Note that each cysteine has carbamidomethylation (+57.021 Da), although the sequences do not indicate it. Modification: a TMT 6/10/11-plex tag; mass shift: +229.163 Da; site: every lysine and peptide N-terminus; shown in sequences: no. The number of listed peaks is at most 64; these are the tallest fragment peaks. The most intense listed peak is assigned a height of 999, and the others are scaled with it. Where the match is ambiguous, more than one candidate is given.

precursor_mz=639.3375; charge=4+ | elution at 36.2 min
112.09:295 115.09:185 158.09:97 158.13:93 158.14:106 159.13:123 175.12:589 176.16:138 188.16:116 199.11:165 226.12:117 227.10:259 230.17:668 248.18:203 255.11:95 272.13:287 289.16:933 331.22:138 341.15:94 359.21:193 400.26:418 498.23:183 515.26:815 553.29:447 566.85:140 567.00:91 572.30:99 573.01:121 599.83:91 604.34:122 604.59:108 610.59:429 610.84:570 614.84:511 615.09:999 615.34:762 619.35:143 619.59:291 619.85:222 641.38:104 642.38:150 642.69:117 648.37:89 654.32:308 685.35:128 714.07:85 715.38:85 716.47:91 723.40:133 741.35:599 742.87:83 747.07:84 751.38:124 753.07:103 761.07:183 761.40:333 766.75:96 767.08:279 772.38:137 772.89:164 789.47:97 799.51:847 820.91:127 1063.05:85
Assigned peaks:
mz,ion
112.09,immonium R-NH3
158.09,y1-NH3
175.12,y1
199.11,internal-PE-CO
226.12,internal-PQ
227.10,internal-PE
230.17,whole tag
272.13,y2-NH3
289.16,y2
331.22,a1
341.15,internal-PEN
359.21,b1
400.26,b3-H3PO4++
498.23,y4-NH3
515.26,y4
553.29,y14+++
614.84,precursor-H3PO4++++
615.09,precursor-H3PO4++++ iso1
615.34,b6-H2O++
654.32,y11++
716.47,b2
741.35,y6
772.38,y13-NH3++
772.89,y13-NH3++ iso1
799.51,b3-H3PO4
820.91,y14-NH3++
Assignment: EKT[+79.9663]PPRPQGQRPEPENR [99%]
Chemical formula: C100[13C]8H179N32[15N]2O35P | Theoretical neutral mass: 2553.3219 Da | Precursor mass error: -0.4 ppm | Bond coverage: 8 of 16 | Neutral mass: 2553.321 Da | Stretches of unproven order: P4-R6, P7-R11, P12-E13, P14-E15

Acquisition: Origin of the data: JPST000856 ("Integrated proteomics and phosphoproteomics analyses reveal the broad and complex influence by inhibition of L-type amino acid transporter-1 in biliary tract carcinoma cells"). organism=Homo sapiens. Sample details: strain: KKU-100; material: biliary tract cancer cells; extract: IMAC phosphopeptide enrichment. The digesting enzyme was trypsin. Acquired on Q Exactive.